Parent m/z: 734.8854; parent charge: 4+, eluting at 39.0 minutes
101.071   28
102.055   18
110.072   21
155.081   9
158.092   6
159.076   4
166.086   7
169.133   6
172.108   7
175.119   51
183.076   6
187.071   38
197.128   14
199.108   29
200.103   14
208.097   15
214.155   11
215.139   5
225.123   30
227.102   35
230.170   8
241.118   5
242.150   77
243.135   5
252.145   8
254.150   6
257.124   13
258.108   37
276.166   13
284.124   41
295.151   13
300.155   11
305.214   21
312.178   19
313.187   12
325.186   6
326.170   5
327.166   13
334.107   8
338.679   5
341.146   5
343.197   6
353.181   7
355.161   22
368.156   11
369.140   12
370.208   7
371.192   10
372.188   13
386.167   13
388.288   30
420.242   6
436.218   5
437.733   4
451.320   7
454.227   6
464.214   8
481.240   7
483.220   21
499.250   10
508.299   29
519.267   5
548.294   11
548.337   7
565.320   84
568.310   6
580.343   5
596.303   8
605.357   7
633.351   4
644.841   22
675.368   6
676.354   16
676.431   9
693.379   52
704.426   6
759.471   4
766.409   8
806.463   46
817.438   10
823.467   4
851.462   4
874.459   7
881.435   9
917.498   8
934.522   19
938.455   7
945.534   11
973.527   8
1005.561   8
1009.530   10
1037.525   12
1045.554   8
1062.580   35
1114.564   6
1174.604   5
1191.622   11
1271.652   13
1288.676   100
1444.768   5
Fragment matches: y1 +R 175.119, y2 +H 312.178, y4 +PV 508.299, y5 +G 565.320, y6 +Q 693.379, y7 +L 806.463, y8 +Q 934.522, y9 +A 1005.561, y10 +G 1062.580, y11 +E 1191.622, y12 +P 1288.676, y12++ 644.841, y14 +GV 1444.768, b2 +IQ 242.150, b3 +A 313.187, b4 +G 370.208, b5 +E 499.250, y1-NH3 158.092, y2-NH3 295.151, y5-NH3 548.294, y6-NH3 676.354, y6-NH3++ 338.679, y8-NH3 917.498, y10-NH3 1045.554, y11-NH3 1174.604, y12-NH3 1271.652, b2-NH3 225.123, b4-NH3 353.181, b5-H2O 481.240, b9-CH4SO 881.435, a2 214.155, int. GP 155.081, int. GE-CO 159.076, int. VP-CO 169.133, int. QA-CO 172.108, int. GE 187.071, int. VP 197.128, int. PE-CO 199.108, int. QA 200.103, int. EI-CO 215.139, int. PE 227.102, int. EI 243.135, int. GVP 254.150, int. QAG 257.124, int. AGE 258.108, int. PEG 284.124, int. GEI 300.155, int. VPE 326.170, int. GEM(+15.99) 334.107, int. PEGA 355.161, int. AGEI 371.192, int. QAGE 386.167, int. PEGAQ 483.220, int. K(+304.21)D 548.337, int. M(+15.99)K(+304.21) 580.343, int. PEGAQL 596.303, int. K(+304.21)DG 605.357, int. K(+304.21)DGV 704.426, int. GEM(+15.99)K(+304.21) 766.409, imm. Q 101.071, imm. E 102.055, imm. H 110.072, whole tag 305.214
Rank 1: IQAGEIGEM(+15.99)K(+304.21)DGVPEGAQLQGPVHR
Confidence: firm, 99%
Calculated monoisotopic mass: 2935.5146 Da; Error: -0.7 ppm; Intensity explained: 80%; Bonds covered: 16 of 24; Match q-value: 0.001; Protein's organism: Homo sapiens; Measured neutral mass: 2935.512 Da; Residues whose order the peaks leave open: I1-Q2, I6-D11, G12-V13, P22-V23

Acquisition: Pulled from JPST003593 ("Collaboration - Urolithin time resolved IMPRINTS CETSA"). The sample under study is from Homo sapiens. Sample details: strain: HEK293; material: cells; fraction: 2. The proteins were cleaved with trypsin. Fragmentation was carried out by HCD, with Q Exactive as the instrument.